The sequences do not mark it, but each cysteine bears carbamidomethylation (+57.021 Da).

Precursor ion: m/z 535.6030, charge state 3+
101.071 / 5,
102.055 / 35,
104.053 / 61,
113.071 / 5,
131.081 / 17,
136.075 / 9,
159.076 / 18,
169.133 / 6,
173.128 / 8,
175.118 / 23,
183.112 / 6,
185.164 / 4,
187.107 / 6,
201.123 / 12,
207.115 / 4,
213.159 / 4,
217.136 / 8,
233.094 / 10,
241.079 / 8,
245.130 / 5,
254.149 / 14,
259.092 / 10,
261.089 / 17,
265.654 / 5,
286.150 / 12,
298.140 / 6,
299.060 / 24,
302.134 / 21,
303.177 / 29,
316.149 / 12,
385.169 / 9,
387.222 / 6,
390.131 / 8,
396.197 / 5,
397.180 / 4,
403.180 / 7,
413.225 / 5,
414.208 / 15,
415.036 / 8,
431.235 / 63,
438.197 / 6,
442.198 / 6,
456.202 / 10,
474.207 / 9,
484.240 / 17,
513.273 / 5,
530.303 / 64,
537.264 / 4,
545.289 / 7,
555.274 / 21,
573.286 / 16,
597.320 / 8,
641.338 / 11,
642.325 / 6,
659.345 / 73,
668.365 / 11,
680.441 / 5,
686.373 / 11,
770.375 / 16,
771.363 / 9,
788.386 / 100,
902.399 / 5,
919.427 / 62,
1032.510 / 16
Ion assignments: [(175.118, "y1 +R"), (303.177, "y2 +Q"), (431.235, "y3 +Q"), (530.303, "y4 +V"), (265.654, "y4(2+)"), (659.345, "y5 +E"), (788.386, "y6 +E"), (919.427, "y7 +M"), (1032.510, "y8 +L"), (159.076, "b2 +AS"), (573.286, "b6"), (686.373, "b7 +L"), (286.150, "y2-NH3"), (413.225, "y3-H2O"), (414.208, "y3-NH3"), (513.273, "y4-NH3"), (641.338, "y5-H2O"), (770.375, "y6-H2O"), (771.363, "y6-NH3"), (902.399, "y7-NH3"), (254.149, "b3-H2O"), (555.274, "b6-H2O"), (668.365, "b7-H2O"), (131.081, "a2"), (545.289, "a6"), (173.128, "SL-CO internal"), (183.112, "SL-H2O internal"), (185.164, "VL-CO internal"), (201.123, "SL internal"), (213.159, "VL internal"), (217.136, "LM-CO internal"), (233.094, "ME-CO internal"), (241.079, "EE-H2O internal"), (245.130, "LM internal"), (259.092, "EE internal"), (261.089, "ME internal"), (298.140, "LSD-H2O internal"), (302.134, "SDV internal"), (316.149, "LSD internal"), (390.131, "MEE internal"), (403.180, "SLSD internal"), (101.071, "imm. Q"), (102.055, "imm. E"), (104.053, "imm. M")]
Putative peptide: ASLSDVLMEEVQQR - near certain, 99%
Monoisotopic mass: 1603.7876 Da | Precursor error: -0.2 ppm | Intensity explained: 85% | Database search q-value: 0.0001 | Precursor neutral mass: 1603.787 Da

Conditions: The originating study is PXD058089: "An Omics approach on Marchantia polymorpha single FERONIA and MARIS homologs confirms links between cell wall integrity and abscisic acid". Species of origin: Marchantia polymorpha. Enzyme used for proteolysis: trypsin. Tandem mass spectra were obtained on Q Exactive Plus by means of HCD fragmentation.